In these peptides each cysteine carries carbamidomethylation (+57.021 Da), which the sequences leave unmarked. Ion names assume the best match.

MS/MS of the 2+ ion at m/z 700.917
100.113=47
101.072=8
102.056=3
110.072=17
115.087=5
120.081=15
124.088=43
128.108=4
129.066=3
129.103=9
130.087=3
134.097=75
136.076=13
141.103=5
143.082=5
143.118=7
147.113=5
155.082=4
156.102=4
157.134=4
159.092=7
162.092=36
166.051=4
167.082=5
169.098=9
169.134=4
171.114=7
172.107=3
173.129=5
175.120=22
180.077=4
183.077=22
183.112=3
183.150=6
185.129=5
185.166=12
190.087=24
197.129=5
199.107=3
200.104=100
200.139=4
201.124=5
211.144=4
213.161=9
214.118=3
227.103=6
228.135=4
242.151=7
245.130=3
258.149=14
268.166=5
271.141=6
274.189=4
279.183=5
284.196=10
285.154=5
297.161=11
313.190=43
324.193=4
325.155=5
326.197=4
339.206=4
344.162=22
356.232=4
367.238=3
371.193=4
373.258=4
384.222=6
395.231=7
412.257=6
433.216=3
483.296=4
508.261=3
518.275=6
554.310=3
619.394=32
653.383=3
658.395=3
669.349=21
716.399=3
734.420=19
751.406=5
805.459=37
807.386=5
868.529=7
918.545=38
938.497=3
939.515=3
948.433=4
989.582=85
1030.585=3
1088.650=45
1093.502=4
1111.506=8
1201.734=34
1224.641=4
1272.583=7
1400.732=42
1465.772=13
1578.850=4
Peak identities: 200.10 [b2], 989.58 [y9], 1088.65 [y10], 313.19 [b3], 918.55 [y8], 805.46 [y7], 1201.73 [y11], 619.39 [y5], 183.08 [b2-NH3], 175.12 [y1], 734.42 [y6], 120.08 [F immonium], 185.17 [int(LV-CO)], 284.20 [int(LVA)], 213.16 [int(LV)], 101.07 [Q immonium], 171.11 [int(VA)], 395.23 [b4-NH3], 242.15 [int(QL)], 143.12 [int(VA-CO)], 412.26 [b4], 185.13 [int(AL)], 157.13 [int(AL-CO)], 373.26 [y3], 274.19 [y2], 483.30 [b5], 356.23 [y3-NH3], 371.19 [int(ALAD)], 172.11 [a2]
Putative peptide: AQLVALADFVVVR
Est. probability: 99%
Chemical formula: C65H109N17O17
Backbone bonds with an ion: 10 of 12
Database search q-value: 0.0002
Protein match: (2E,6E)-farnesyl diphosphate synthase (SRIMR7_05800, A0ABY3YV57)
Protein positions: 361-373
Organism: Streptomyces rimosus
Order taken from the database: A1-Q2, F9-V10

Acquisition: The sample comes from Streptomyces rimosus subsp. rimosus. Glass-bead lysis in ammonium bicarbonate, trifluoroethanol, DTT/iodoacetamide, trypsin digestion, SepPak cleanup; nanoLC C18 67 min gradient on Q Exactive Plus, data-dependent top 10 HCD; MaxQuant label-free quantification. The sample: material: cells. Digestion was done with trypsin. These are deconvoluted peaks, so an ion of higher charge, the precursor included, can appear at its 1+ m/z.